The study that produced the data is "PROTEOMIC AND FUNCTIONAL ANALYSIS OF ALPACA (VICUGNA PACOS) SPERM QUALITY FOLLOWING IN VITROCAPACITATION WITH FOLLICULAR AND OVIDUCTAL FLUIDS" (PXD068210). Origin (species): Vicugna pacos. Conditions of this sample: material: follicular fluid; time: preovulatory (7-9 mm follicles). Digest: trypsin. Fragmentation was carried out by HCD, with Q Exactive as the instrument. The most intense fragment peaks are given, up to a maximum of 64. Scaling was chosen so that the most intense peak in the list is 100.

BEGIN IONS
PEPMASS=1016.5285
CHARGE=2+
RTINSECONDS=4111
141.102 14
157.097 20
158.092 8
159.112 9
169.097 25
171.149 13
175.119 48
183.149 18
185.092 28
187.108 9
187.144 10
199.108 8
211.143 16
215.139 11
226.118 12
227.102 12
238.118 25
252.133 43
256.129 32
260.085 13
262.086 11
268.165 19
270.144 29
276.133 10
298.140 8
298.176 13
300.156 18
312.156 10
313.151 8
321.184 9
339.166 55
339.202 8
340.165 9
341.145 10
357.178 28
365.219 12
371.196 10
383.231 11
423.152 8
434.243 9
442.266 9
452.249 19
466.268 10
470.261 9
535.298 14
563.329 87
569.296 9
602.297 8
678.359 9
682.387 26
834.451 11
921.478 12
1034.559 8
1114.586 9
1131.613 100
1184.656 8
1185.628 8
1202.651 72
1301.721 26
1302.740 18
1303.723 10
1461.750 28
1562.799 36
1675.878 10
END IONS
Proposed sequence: SPATLTC(cam)VAPLSGVDFQLR
How sure: 99%
Molecular formula: C89H146N24O28S
Protein: Alpha-1B-glycoprotein isoform X1 (A1BG, A0A6J0B390)
Species: Vicugna pacos
Stretches of unproven order: S1-P2, G13-V14, F16-L18
Fragment annotation: 141.10 is int(PA-CO) | 157.10 is a2 | 158.09 is y1-NH3 | 169.10 is int(PA) | 175.12 is y1 | 183.15 is int(PL-CO) | 185.09 is b2 | 187.14 is int(TL-CO) | 211.14 is int(PL) | 215.14 is int(TL) | 238.12 is b3-H2O | 252.13 is int(PAT-H2O) | 256.13 is b3 | 262.09 is int(TC(cam)) | 268.17 is int(VAP) | 270.14 is int(PAT) | 276.13 is int(FQ) | 298.18 is int(PLS) | 339.17 is b4-H2O | 357.18 is b4 | 383.23 is int(PATL) | 442.27 is a5 | 452.25 is b5-H2O | 470.26 is b5 | 563.33 is y4 | 569.30 is int(PLSGVD) | 678.36 is y5 | 834.45 is y7 | 921.48 is y8 | 1034.56 is y9 | 1114.59 is y10-NH3 | 1131.61 is y10 | 1185.63 is y11-NH3 | 1202.65 is y11 | 1301.72 is y12 | 1461.75 is y13 | 1562.80 is y14 | 1675.88 is y15